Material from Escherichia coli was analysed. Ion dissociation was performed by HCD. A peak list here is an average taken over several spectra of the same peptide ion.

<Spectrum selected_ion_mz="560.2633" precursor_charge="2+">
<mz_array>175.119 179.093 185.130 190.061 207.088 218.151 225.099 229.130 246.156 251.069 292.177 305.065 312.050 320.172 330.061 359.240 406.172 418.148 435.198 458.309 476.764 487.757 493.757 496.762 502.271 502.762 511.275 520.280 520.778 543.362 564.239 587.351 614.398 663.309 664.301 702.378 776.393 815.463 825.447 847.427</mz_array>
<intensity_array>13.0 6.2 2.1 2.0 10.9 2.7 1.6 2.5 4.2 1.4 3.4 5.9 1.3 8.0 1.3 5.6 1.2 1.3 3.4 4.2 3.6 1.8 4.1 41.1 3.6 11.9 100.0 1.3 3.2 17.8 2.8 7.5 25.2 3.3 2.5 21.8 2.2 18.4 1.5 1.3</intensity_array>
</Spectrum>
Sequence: S(ph)HLDEVIAR (99%)
Modifications: phosphorylation on S1
Elemental formula: C44H75N14O18P
Intensity explained: 63%
Bond coverage: 8 of 8
Ions assigned:
- 175.119: y1
- 185.130: int IA
- 207.088: b2-H3PO4
- 229.130: y2-NH3
- 246.156: y2
- 305.065: b2
- 320.172: b3-H3PO4
- 359.240: y3
- 418.148: b3
- 435.198: b4-H3PO4
- 458.309: y4
- 476.764: y8^2
- 511.275: p-H3PO4^2
- 564.239: b5-H3PO4
- 587.351: y5
- 663.309: b6-H3PO4
- 664.301: b6-H3PO4 iso1
- 702.378: y6
- 776.393: b7-H3PO4
- 815.463: y7
- 847.427: b8-H3PO4